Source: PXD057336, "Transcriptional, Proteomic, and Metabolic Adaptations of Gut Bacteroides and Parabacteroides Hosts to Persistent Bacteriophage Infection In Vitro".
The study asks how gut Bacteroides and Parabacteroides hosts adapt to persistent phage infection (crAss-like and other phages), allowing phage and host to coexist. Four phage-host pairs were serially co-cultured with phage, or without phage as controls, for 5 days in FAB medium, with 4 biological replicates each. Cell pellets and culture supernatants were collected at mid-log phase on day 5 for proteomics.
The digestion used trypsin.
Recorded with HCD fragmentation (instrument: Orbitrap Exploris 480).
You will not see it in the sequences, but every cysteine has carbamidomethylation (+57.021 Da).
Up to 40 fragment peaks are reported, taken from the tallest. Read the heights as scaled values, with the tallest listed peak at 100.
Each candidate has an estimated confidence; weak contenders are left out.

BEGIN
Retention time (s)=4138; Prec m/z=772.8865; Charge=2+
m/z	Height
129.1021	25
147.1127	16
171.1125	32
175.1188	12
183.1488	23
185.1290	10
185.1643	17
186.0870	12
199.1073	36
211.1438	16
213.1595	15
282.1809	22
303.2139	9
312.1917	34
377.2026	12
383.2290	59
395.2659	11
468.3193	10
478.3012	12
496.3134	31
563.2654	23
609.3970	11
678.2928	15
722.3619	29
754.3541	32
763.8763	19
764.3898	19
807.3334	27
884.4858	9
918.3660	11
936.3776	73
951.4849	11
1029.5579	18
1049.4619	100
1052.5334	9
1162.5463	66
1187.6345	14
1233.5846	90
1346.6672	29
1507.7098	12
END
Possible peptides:
1. TPIALLEEDGETEK (confidence 0.99)
PTMs: none; Explained intensity: 82%; Cleavages seen: 11 of 13; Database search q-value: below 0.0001
Assigned peaks: 1049.4619 is y9, 1233.5846 is y11, 936.3776 is y8, 1162.5463 is y10, 383.2290 is b4, 199.1073 is b2, 312.1917 is b3, 171.1125 is a2, 496.3134 is b5, 1346.6672 is y12, 722.3619 is y13++, 807.3334 is y7, 129.1021 is y1-H2O, 183.1488 is int PI-CO, 563.2654 is y5, 282.1809 is int PIA, 763.8763 is precursor-H2O++, 211.1438 is int PI, 147.1127 is y1, 678.2928 is y6, 478.3012 is b5-H2O, 377.2026 is y3, 918.3660 is y8-H2O, 609.3970 is b6, 395.2659 is int PIAL, 468.3193 is a5, 185.1290 is int IA